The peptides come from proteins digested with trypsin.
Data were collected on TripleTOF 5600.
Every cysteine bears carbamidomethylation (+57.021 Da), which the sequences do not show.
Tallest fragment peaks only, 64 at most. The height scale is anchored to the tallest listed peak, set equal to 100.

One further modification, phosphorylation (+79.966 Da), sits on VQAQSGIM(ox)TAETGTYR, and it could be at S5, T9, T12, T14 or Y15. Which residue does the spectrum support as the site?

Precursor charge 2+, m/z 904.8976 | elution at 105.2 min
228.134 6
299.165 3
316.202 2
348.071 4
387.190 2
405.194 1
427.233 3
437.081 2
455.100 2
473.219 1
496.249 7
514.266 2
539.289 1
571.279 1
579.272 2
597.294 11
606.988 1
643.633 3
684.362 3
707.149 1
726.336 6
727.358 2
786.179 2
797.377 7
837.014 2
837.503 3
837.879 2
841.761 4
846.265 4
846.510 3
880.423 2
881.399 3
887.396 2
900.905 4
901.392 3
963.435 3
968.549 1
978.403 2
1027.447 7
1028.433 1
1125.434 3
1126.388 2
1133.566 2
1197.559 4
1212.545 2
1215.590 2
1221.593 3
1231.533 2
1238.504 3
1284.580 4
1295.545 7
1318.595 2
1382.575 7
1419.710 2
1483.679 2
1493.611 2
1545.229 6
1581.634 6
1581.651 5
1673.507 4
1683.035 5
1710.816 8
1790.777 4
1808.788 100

Judged by y5 at 597.294, y6 at 726.336 and y7 at 797.377, the fit is to T9 and not to T12. ion(s): b7 at 684.362, y9 at 1125.434 and y10 at 1238.504 | fits: T9 | does not fit: S5. y5 at 597.294, y6 at 726.336 and y7 at 797.377: consistent with T9, not with T14. Modification site T9, peptide VQAQSGIM(ox)T(ph)AETGTYR.

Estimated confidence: almost certain
Annotation:
ion	m/z
b2	228.13
b4	427.23
y4	496.25
b5	514.27
b6	571.28
y5	597.29
b7	684.36
y6	726.34
y7	797.38
y8-H3PO4	880.42
y8	978.40
y9-H3PO4	1027.45
y9	1125.43
y11-H3PO4	1197.56
b12-H3PO4	1215.59
y11-CH4SO	1231.53
y10	1238.50
y12-H3PO4	1284.58
y11	1295.55
y12	1382.58
y14-H3PO4	1483.68
y13-NH3	1493.61
y14	1581.65
p	1808.79